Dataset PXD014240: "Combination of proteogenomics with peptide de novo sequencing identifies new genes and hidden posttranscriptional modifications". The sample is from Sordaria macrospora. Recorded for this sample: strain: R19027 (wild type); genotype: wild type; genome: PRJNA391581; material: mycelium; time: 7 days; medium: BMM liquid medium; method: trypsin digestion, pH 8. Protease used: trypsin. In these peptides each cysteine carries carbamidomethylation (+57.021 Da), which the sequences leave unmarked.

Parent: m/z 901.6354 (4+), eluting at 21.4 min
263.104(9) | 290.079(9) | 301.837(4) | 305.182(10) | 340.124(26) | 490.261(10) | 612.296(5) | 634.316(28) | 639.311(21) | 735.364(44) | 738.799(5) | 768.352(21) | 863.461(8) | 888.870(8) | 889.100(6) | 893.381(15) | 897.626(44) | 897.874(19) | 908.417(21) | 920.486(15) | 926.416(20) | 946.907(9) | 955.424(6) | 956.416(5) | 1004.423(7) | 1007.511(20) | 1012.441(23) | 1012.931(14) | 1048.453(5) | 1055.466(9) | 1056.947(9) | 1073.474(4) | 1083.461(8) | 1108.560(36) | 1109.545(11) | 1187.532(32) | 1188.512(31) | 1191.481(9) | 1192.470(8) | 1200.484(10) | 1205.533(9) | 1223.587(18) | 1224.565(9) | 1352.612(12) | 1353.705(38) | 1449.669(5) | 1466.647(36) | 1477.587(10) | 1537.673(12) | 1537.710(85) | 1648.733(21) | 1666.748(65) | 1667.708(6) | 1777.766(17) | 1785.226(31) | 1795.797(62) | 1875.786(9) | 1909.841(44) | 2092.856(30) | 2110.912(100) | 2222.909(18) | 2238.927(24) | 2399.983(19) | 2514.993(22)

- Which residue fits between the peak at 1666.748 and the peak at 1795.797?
  A gap of 129.049 fits glutamate (E), residue mass 129.043.

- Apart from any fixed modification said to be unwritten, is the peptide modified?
  Modifications to report: none.

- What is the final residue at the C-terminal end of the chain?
  K, lysine.

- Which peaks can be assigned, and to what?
  305.18: y3 +GTK; 490.26: y5 +GQ; 634.32: y7 +GS; 735.36: y8 +T; 863.46: y9 +K; 920.49: y10 +G; 1007.51: y11 +S; 1108.56: y12 +T; 1223.59: y13 +D; 612.30: y13 2+; 1352.61: y14 +E; 1537.71: y16 +AN; 1666.75: y17 +E; 1795.80: y18 +E; 1909.84: y19 +N; 955.42: y19 2+; 1012.44: y20 2+ +N; 2110.91: y21 +S; 2399.98: y23 +CE; 1200.48: y23 2+; 2514.99: y24 +D; 1648.73: y17-H2O; 1777.77: y18-H2O; 946.91: y19-NH3 2+; 2222.91: y22-NH3; 1191.48: y23-H2O 2+; 340.12: b4-NH3; 1187.53: b12-NH3; 738.80: b14-NH3 2+; 263.10: internal-FD; 290.08: internal-CE

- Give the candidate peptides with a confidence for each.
  QGGNGKIEGTFDCESNNEEANEDTSGKTGSGQGTK [fairly confident, 90%]

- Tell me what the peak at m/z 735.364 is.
  The m/z 735.364 peak is y8, meaning the last 8 residues (TGSGQGTK), charge 1+.

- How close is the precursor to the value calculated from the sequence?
  Calc. m/z 901.6398, error -4.8 ppm.

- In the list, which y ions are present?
  y3, y5, y7, y8, y9, y10, y11, y12, y13, y14, y16, y17, y18, y19, y20, y21, y23 and y24.

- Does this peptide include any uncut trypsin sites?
  2, after K6 and K27.